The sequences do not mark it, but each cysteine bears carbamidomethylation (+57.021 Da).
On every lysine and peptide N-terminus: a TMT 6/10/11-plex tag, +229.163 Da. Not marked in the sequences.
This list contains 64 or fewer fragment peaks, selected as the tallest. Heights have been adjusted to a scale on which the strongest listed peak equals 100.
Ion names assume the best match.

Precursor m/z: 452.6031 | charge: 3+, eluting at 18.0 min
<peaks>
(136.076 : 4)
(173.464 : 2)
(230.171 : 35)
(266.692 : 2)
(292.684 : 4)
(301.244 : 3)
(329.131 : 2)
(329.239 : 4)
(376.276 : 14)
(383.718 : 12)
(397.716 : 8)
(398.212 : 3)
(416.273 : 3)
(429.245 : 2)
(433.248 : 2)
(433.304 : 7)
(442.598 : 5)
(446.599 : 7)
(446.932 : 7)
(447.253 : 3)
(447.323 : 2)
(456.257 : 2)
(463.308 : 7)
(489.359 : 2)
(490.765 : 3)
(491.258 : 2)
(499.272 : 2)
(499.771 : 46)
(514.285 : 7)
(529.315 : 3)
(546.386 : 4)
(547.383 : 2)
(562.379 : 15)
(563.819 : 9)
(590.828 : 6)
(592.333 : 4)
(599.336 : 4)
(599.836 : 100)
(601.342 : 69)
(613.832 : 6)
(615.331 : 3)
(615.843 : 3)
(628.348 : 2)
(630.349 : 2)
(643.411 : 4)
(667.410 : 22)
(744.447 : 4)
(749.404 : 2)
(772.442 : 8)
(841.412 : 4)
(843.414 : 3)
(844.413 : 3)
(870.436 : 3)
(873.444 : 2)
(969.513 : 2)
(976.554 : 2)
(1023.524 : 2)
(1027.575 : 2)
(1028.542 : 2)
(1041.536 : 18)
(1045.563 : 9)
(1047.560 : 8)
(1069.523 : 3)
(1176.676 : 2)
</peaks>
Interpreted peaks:
y1+ 376.276
y2+ 463.308
y3+ 562.379
y7+ 1027.575
y7++ 514.285
b1+ 329.239
b2+ 416.273
a1+ 301.244
precursor-H2O+++ 446.599
precursor-NH3+++ 446.932
intact tag 230.171
Call: VSINEVSK and a sodium ion in place of a proton (+21.982 Da), position not fixed by the fragments
Chance of being right: 40%
Alternative assignments: something else [60%]

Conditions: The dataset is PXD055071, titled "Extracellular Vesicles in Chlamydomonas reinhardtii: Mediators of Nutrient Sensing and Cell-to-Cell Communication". Origin (species): Chlamydomonas reinhardtii. Experimental condition: material: extracellular vesicles from culture medium. Enzyme used for proteolysis: trypsin. Instrument = Orbitrap Fusion; fragmentation = HCD.